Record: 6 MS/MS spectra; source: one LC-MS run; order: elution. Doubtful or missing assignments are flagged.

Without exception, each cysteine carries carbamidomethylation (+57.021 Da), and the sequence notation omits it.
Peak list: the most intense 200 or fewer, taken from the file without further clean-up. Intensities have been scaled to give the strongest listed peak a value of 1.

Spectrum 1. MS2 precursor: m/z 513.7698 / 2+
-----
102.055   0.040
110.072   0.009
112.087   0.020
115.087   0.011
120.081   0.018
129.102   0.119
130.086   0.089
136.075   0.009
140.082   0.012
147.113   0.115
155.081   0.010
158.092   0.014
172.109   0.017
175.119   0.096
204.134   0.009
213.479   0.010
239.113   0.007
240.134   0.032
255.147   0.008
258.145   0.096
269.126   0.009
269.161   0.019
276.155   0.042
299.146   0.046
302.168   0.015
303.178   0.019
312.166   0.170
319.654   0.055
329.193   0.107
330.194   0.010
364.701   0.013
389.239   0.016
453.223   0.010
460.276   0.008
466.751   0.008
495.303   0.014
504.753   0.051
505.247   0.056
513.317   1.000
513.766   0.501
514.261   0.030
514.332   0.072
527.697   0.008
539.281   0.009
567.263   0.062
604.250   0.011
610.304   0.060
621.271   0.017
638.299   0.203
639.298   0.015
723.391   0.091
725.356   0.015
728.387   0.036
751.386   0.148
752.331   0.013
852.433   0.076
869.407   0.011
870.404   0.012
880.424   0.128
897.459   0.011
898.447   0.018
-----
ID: [Formyl]-NRPGNALEK, 85%; or none of these, 15%
Mods: formylation on the N-terminus
Theoretical neutral mass: 1025.5254 Da
Precursor mass error: -0.4 ppm
Assigned peaks: imm E at 102.055; imm R-17 at 112.087; y1-18 at 129.102; y1-17 at 130.086; y1 at 147.113; PG internal at 155.081; y2-18 at 258.145; PGN internal at 269.126; y2 at 276.155; b2 at 299.146; b6(2+) at 319.654; y7(2+) at 364.701; y3 at 389.239; b4 at 453.223; y4 at 460.276; precursor(2+) at 513.766; b5 at 567.263; a6 at 610.304; b6-17 at 621.271; b6 at 638.299; b6 iso1 at 639.298; a7 at 723.391; y7 at 728.387; b7 at 751.386; a8 at 852.433; b8 at 880.424

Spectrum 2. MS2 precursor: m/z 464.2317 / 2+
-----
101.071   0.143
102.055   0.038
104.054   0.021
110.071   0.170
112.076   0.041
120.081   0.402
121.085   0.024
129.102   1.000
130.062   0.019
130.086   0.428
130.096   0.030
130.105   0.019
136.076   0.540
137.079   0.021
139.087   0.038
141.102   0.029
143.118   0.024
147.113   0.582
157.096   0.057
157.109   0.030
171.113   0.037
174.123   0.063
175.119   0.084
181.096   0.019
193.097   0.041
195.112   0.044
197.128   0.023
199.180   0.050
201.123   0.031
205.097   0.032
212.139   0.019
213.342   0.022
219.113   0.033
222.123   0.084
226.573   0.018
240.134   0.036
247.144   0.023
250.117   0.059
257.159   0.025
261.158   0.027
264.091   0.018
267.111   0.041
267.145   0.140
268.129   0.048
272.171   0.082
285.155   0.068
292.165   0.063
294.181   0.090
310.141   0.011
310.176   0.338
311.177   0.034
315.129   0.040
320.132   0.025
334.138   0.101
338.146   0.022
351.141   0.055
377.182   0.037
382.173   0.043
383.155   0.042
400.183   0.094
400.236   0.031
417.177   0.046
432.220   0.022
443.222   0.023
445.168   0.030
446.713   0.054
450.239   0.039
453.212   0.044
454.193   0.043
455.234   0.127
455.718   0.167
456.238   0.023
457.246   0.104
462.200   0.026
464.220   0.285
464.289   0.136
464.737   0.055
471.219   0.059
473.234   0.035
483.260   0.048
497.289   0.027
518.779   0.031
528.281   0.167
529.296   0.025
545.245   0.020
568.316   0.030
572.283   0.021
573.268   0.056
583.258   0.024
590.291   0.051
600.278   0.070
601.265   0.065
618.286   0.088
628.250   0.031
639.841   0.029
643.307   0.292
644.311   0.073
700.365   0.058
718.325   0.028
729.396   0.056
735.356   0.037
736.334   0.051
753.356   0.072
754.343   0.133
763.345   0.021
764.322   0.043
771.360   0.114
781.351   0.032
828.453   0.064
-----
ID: [Formyl]-KQDAFYK, 90%
Mods: formylation on the N-terminus
Theoretical neutral mass: 926.4498 Da
Precursor mass error: -1.0 ppm
Assigned peaks: imm Q at 101.071; imm F at 120.081; imm F iso1 at 121.085; a1 at 129.102; y1-17 at 130.086; imm Y at 136.076; imm Y iso1 at 137.079; y1 at 147.113; b1 at 157.096; AF internal at 219.113; a2 at 257.159; b2-18 at 267.145; b2-17 at 268.129; b2 at 285.155; y2-18 at 292.165; y2 at 310.176; y2 iso1 at 311.177; QDA internal at 315.129; DAF internal at 334.138; y6-18(2+) at 377.182; b3-18 at 382.173; b3-17 at 383.155; b3 at 400.183; a4 at 443.222; b4-18 at 453.212; b4-17 at 454.193; precursor-17(2+) at 455.718; y3 at 457.246; QDAF internal at 462.200; b4 at 471.219; y4 at 528.281; a5 at 590.291; b5-18 at 600.278; b5-17 at 601.265; b5 at 618.286; y5 at 643.307; y5 iso1 at 644.311; y6-18 at 753.356; y6-17 at 754.343; b6-18 at 763.345; b6-17 at 764.322; y6 at 771.360; b6 at 781.351

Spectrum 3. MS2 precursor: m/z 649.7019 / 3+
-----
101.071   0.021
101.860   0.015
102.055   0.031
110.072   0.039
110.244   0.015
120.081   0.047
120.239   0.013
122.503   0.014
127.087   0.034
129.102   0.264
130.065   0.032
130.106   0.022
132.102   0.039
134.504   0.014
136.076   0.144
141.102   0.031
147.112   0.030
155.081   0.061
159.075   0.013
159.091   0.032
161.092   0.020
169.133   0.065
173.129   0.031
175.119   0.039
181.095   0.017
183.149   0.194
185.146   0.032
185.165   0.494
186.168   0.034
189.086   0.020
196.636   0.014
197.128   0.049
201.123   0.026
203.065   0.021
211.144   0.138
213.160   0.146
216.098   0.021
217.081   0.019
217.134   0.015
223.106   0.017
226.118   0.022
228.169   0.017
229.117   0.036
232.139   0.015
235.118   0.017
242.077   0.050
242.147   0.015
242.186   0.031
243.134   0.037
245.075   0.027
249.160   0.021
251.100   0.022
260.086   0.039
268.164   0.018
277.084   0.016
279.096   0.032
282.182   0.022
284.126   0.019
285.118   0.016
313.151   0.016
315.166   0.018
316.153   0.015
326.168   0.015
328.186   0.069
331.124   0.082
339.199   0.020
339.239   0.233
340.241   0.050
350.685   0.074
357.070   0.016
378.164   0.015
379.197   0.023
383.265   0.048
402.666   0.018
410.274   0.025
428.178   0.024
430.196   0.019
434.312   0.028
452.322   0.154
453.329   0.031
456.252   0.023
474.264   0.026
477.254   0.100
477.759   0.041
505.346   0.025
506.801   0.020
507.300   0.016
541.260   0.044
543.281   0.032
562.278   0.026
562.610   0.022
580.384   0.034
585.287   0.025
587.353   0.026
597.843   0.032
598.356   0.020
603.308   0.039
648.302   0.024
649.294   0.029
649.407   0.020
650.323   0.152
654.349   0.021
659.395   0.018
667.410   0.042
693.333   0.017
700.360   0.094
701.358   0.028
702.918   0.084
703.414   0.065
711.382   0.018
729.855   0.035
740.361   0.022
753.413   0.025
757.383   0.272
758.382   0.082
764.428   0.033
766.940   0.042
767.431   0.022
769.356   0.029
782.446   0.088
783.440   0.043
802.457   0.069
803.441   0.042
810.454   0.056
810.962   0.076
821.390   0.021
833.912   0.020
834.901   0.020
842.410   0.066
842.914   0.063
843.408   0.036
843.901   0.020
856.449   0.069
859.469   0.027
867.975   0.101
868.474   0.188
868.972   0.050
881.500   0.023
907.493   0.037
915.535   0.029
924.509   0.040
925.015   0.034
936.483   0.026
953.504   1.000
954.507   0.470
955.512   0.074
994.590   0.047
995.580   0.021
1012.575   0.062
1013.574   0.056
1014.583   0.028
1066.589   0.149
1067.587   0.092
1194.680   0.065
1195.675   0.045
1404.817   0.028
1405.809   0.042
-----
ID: VLDSGAPIKIPVGPET[Formyl]LGR, 85%; or none of these, 15%
Mods: formylation on T16
Theoretical neutral mass: 1946.0837 Da
Precursor mass error: +0.1 ppm
Assigned peaks: imm E at 102.055; GP-28 internal at 127.087; GP internal at 155.081; PV-28 internal at 169.133; y1 at 175.119; PI-28 internal at 183.149; a2 at 185.165; a2 iso1 at 186.168; PV internal at 197.128; LD-28 internal at 201.123; DS internal at 203.065; PI internal at 211.144; b2 at 213.160; SGA internal at 216.098; GAP internal at 226.118; LD internal at 229.117; y2 at 232.139; DSG-18 internal at 242.077; IK internal at 242.186; T[Formyl]L internal at 243.134; DSG internal at 260.086; API internal at 282.182; SGAP internal at 313.151; b3 at 328.186; DSGA internal at 331.124; GAPI internal at 339.199; PIK internal at 339.239; PIK internal iso1 at 340.241; y6(2+) at 350.685; y7(2+) at 379.197; APIK internal at 410.274; PIKI internal at 452.322; PIKI internal iso1 at 453.329; y4-18 at 456.252; y4 at 474.264; y9(2+) at 477.254; y9(2+) iso1 at 477.759; b6 at 543.281; b12-17(2+) at 587.353; y11(2+) at 597.843; y5 at 603.308; y6 at 700.360; y6 iso1 at 701.358; y13(2+) at 702.918; y13(2+) iso1 at 703.414; y7-17 at 740.361; b8 at 753.413; y7 at 757.383; y7 iso1 at 758.382; y15(2+) at 766.940; y16(2+) at 810.454; y16(2+) iso1 at 810.962; y8 at 856.449; y17(2+) at 867.975; y17(2+) iso1 at 868.474; y17(2+) iso2 at 868.972; b9 at 881.500; y18(2+) at 924.509; y18(2+) iso1 at 925.015; y9-17 at 936.483; y9 at 953.504; y9 iso1 at 954.507; y9 iso2 at 955.512; b10 at 994.590; y10 at 1066.589; y10 iso1 at 1067.587; y11 at 1194.680; y11 iso1 at 1195.675; y13 at 1404.817; y13 iso1 at 1405.809

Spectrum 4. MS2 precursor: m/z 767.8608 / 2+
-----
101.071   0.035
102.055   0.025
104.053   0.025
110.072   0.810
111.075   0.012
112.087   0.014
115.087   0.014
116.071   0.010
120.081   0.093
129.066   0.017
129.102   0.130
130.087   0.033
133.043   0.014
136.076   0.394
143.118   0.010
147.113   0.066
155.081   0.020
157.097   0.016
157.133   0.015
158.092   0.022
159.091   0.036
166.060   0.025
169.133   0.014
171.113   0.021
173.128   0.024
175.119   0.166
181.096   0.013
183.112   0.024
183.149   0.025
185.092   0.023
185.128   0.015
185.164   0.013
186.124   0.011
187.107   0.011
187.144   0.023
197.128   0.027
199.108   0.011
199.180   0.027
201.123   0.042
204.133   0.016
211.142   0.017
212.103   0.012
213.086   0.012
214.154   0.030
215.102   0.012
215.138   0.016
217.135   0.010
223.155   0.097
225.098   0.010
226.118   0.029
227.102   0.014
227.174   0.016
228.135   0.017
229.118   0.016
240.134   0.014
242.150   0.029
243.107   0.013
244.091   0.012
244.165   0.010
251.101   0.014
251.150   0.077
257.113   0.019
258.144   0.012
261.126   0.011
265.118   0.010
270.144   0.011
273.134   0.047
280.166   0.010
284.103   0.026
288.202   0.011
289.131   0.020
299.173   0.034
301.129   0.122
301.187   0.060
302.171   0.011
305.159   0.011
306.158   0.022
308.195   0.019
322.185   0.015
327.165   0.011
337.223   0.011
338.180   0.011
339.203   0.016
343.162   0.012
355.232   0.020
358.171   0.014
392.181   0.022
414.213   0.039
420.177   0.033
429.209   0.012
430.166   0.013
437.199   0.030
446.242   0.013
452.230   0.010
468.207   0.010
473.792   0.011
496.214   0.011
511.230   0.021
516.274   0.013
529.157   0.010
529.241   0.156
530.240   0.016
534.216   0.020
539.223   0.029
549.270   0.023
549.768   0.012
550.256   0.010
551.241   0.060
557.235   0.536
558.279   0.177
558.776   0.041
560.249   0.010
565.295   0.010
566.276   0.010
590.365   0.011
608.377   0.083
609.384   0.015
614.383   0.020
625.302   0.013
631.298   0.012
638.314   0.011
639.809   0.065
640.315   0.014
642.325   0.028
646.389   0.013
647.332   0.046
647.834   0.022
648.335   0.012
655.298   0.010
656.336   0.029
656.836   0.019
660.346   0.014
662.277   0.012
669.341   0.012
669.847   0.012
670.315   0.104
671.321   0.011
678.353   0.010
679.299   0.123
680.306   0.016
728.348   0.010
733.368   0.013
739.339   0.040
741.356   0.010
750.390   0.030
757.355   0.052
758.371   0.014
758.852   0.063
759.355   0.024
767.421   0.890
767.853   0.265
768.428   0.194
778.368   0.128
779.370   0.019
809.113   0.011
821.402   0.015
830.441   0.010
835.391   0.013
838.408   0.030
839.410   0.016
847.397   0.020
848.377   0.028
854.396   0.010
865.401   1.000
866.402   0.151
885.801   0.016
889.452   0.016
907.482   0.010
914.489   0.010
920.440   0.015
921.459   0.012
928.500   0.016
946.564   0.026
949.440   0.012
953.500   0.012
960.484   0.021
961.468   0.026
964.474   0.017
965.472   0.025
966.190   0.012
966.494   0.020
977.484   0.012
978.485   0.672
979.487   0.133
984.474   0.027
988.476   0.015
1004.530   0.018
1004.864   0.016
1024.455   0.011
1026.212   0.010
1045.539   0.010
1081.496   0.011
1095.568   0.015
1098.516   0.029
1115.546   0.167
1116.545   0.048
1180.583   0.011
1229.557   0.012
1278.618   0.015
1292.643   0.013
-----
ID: [Formyl]-LDYHISVQNMMR, 85%; or none of these, 15%
Mods: formylation on the N-terminus
Theoretical neutral mass: 1533.7068 Da
Precursor mass error: +0.1 ppm
Assigned peaks: imm Q at 101.071; imm M at 104.053; imm H at 110.072; imm H iso1 at 111.075; imm R-17 at 112.087; imm Y at 136.076; y1-17 at 158.092; IS-28 internal at 173.128; y1 at 175.119; IS-18 internal at 183.112; SV internal at 187.107; IS internal at 201.123; HI-28 internal at 223.155; VQ internal at 228.135; a2 at 229.118; QN internal at 243.107; HI internal at 251.150; b2 at 257.113; YH-28 internal at 273.134; y2-17 at 289.131; YH internal at 301.129; y2 at 306.158; HIS internal at 338.180; a3 at 392.181; YHI internal at 414.213; b3 at 420.177; SVQN internal at 429.209; y3 at 437.199; a4 at 529.241; a4 iso1 at 530.240; y4-17 at 534.216; b4-18 at 539.223; y9-18(2+) at 549.270; y9-18(2+) iso1 at 549.768; y4 at 551.241; b4 at 557.235; y9(2+) at 558.279; y9(2+) iso1 at 558.776; y10-17(2+) at 631.298; y10(2+) at 639.809; y10(2+) iso1 at 640.315; a5 at 642.325; y5-17 at 662.277; b5 at 670.315; b5 iso1 at 671.321; y5 at 679.299; y5 iso1 at 680.306; b6-18 at 739.339; b6 at 757.355; precursor-18(2+) at 758.852; precursor-18(2+) iso1 at 759.355; y6 at 778.368; y6 iso1 at 779.370; b7-18 at 838.408; b7-18 iso1 at 839.410; y7-18 at 847.397; y7-17 at 848.377; y7 at 865.401; y7 iso1 at 866.402; y8-18 at 960.484; y8-17 at 961.468; y8 at 978.485; y8 iso1 at 979.487; b8 at 984.474; b9-17 at 1081.496; b9 at 1098.516; y9 at 1115.546; y9 iso1 at 1116.545; b10 at 1229.557; y10 at 1278.618

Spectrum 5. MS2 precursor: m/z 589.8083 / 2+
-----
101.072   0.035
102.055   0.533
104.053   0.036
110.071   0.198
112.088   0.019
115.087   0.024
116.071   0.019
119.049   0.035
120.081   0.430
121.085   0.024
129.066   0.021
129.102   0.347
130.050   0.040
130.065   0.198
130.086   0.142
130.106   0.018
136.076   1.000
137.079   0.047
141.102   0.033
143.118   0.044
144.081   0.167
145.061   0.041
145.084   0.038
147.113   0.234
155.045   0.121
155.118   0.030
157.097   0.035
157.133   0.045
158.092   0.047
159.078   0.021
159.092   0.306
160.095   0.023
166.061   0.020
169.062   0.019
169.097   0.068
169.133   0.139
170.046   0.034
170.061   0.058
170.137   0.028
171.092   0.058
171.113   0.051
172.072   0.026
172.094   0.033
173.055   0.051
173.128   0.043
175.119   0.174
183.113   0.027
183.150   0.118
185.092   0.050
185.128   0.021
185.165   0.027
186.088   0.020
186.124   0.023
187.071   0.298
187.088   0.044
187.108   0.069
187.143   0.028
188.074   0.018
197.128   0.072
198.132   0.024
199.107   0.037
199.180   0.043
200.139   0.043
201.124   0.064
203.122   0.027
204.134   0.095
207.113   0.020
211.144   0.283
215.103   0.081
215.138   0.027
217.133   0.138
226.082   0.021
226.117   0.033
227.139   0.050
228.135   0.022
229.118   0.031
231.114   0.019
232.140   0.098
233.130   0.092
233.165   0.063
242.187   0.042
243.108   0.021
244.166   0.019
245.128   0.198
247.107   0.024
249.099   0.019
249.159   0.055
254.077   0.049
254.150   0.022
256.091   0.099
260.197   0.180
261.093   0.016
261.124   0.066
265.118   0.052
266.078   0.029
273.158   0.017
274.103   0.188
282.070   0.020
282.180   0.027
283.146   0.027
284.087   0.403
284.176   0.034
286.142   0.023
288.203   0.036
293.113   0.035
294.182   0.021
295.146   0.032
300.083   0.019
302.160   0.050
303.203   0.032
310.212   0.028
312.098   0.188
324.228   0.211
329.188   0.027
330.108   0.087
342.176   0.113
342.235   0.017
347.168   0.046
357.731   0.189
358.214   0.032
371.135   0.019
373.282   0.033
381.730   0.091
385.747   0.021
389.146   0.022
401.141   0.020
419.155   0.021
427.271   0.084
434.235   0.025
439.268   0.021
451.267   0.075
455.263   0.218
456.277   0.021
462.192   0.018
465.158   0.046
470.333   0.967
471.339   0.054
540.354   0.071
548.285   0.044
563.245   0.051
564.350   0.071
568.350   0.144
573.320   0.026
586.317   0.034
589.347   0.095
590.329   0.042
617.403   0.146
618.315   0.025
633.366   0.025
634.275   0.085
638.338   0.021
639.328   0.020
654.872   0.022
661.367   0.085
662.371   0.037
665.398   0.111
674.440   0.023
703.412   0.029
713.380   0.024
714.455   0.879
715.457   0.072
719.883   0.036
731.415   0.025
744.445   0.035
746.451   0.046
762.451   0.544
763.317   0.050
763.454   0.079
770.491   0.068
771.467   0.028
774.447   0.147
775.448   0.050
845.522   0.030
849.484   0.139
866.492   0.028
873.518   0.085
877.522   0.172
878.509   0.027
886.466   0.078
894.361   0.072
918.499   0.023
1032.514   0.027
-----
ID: [Formyl]-SGEYPFPLIK, 55%; or S[Formyl]GEYPFPLIK, 30%; or none of these, 15%
Same sequence; the site is what is uncertain.
Assigned peaks under the best match: imm E at 102.055; imm F at 120.081; imm F iso1 at 121.085; y1-18 at 129.102; y1-17 at 130.086; imm Y at 136.076; imm Y iso1 at 137.079; a2 at 145.061; y1 at 147.113; b2-18 at 155.045; b2 at 173.055; y2-18 at 242.187; y2 at 260.197; a3 at 274.103; b3-18 at 284.087; PLI internal at 324.228; y6(2+) at 357.731; FPL internal at 358.214; y3 at 373.282; PFPL internal at 455.263; b4 at 465.158; y4 at 470.333; y4 iso1 at 471.339; PFPLI internal at 568.350; y5 at 617.403; y6 at 714.455; y6 iso1 at 715.457; y7 at 877.522

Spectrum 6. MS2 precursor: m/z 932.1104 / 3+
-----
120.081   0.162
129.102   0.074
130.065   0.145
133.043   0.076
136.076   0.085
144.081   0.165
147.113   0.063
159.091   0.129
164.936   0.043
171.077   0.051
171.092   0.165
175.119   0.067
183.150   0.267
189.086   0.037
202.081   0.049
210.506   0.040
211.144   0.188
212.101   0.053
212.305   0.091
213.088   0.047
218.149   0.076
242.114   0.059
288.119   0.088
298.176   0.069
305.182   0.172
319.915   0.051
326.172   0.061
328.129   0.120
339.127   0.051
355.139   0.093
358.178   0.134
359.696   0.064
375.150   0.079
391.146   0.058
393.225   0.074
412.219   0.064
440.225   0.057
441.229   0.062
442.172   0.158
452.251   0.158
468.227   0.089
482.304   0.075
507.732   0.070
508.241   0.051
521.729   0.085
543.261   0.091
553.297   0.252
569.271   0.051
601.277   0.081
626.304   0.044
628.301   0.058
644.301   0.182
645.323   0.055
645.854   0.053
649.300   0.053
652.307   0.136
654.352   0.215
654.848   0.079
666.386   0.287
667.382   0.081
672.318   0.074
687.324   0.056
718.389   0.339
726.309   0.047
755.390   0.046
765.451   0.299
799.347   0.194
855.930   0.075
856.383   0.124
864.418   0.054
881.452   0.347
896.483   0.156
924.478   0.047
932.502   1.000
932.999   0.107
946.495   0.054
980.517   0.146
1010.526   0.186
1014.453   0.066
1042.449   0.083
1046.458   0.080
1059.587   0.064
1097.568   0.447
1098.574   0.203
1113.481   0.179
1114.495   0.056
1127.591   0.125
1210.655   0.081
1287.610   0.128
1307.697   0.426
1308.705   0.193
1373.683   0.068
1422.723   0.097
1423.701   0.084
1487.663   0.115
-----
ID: [Formyl]-WENPLMGWASTADPLSNMVLTFSAK, 55%; or WENPLMGWAS[Formyl]TADPLSNMVLTFSAK, 5%; or none of these, 40%
Same sequence; the site is what is uncertain.
Assigned peaks under the best match: imm F at 120.081; y1-18 at 129.102; y1 at 147.113; imm W at 159.091; y2 at 218.149; TAD internal at 288.119; PLS internal at 298.176; y3 at 305.182; DPL internal at 326.172; MGW internal at 375.150; PLSN internal at 412.219; y4 at 452.251; PLSNM internal at 543.261; y5 at 553.297; y12-17(2+) at 645.854; y12(2+) at 654.352; y12(2+) iso1 at 654.848; y6 at 666.386; y7 at 765.451; b6 at 799.347; y8 at 896.483; y9 at 1010.526; a8 at 1014.453; b8 at 1042.449; y10 at 1097.568; y10 iso1 at 1098.574; b9 at 1113.481; y11 at 1210.655; y12 at 1307.697; y12 iso1 at 1308.705; y13 at 1422.723

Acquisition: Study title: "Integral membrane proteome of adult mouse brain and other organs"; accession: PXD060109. organism=Mus musculus. Enzymatic digestion was performed using trypsin.